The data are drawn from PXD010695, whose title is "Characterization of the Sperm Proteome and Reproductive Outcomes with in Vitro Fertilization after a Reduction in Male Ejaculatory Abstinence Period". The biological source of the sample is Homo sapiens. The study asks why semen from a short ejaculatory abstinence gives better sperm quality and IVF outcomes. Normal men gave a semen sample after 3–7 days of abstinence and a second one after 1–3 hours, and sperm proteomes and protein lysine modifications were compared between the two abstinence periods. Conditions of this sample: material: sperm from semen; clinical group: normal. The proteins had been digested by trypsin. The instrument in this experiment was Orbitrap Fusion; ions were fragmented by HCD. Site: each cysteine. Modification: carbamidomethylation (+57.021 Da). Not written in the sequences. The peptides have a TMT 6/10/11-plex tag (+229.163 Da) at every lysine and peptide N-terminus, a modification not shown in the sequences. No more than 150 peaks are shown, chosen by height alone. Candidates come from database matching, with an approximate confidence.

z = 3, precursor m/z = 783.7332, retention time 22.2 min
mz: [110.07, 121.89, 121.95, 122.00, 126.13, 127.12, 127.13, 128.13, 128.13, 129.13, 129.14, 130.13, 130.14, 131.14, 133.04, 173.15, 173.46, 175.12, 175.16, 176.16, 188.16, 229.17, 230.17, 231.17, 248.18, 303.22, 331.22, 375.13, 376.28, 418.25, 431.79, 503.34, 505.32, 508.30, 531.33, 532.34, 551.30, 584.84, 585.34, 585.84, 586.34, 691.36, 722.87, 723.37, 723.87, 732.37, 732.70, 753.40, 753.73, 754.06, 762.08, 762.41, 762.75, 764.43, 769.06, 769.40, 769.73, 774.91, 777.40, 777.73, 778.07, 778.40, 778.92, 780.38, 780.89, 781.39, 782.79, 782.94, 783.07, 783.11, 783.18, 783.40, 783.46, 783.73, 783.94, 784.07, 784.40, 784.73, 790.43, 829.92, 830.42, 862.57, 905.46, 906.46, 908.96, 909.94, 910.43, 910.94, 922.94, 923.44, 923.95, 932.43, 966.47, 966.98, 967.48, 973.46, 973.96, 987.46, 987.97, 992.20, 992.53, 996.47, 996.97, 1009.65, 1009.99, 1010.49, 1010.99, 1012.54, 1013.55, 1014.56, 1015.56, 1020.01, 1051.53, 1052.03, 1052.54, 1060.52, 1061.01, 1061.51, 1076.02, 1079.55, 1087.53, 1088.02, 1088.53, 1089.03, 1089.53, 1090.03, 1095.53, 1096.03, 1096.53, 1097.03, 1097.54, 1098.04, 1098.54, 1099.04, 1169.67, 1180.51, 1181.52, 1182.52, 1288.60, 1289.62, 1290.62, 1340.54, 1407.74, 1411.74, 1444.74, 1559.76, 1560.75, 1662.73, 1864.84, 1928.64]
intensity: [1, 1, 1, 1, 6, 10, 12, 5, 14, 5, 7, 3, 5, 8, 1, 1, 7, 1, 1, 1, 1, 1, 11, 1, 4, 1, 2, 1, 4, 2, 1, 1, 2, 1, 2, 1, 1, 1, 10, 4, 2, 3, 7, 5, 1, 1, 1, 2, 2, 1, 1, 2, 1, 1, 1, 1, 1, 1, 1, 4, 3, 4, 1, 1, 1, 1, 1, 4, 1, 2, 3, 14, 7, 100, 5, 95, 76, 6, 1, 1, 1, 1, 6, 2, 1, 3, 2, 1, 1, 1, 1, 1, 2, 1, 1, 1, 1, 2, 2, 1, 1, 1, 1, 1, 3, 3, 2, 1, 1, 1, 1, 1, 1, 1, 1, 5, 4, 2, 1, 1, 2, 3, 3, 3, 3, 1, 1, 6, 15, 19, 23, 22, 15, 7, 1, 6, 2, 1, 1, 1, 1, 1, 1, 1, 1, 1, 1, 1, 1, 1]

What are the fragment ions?
m/z 376.28: y1
m/z 505.32: y2
m/z 862.57: y3
m/z 431.79: y3(2+)
m/z 1009.65: y4
m/z 1169.67: y5
m/z 585.34: y5(2+)
m/z 1444.74: y7
m/z 722.87: y7(2+)
m/z 1559.76: y8
m/z 780.38: y8(2+)
m/z 829.92: y9(2+)
m/z 909.94: y10(2+)
m/z 966.47: y11(2+)
m/z 1009.99: y12(2+)
m/z 331.22: b1
m/z 418.25: b2
m/z 531.33: b3
m/z 691.36: b4
m/z 790.43: b5
m/z 905.46: b6
m/z 1180.51: b8
m/z 1340.54: b9
m/z 922.94: b11(2+)
m/z 987.46: b12(2+)
m/z 303.22: a1
m/z 503.34: a3
m/z 777.73: p-H2O(3+)
m/z 783.73: p(3+)
m/z 375.13: int(CVD)
m/z 133.04: imm C(cam)
m/z 230.17: intact tag
m/z 126.13: tag reporter
m/z 127.12: tag reporter
m/z 127.13: tag reporter
m/z 128.13: tag reporter
m/z 128.13: tag reporter
m/z 129.13: tag reporter
m/z 129.14: tag reporter
m/z 130.13: tag reporter
m/z 130.14: tag reporter
m/z 131.14: tag reporter
m/z 231.17: intact tag isotope
m/z 532.34: b3 isotope
m/z 585.84: y5(2+) isotope
m/z 586.34: y5(2+) 2nd isotope
m/z 723.37: y7(2+) isotope
m/z 723.87: y7(2+) 2nd isotope
m/z 778.07: p-H2O(3+) isotope
m/z 778.40: p-H2O(3+) 2nd isotope
m/z 780.89: y8(2+) isotope
m/z 781.39: y8(2+) 2nd isotope
m/z 784.07: p(3+) isotope
m/z 784.40: p(3+) 2nd isotope
m/z 784.73: p(3+) 3rd isotope
m/z 830.42: y9(2+) isotope
m/z 906.46: b6 isotope
m/z 910.43: y10(2+) isotope
m/z 910.94: y10(2+) 2nd isotope
m/z 923.44: b11(2+) isotope
m/z 923.95: b11(2+) 2nd isotope
m/z 966.98: y11(2+) isotope
m/z 967.48: y11(2+) 2nd isotope
m/z 987.97: b12(2+) isotope
m/z 1010.49: y12(2+) isotope
m/z 1010.99: y12(2+) 2nd isotope
m/z 1181.52: b8 isotope
m/z 1182.52: b8 2nd isotope

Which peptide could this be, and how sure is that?
1. TSLCVDCDCFKEK (high)

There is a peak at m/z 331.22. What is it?
m/z 331.22: b1, the first residue (T), charge 1+.

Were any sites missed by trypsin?
The chain stayed uncut after K11, which makes 1.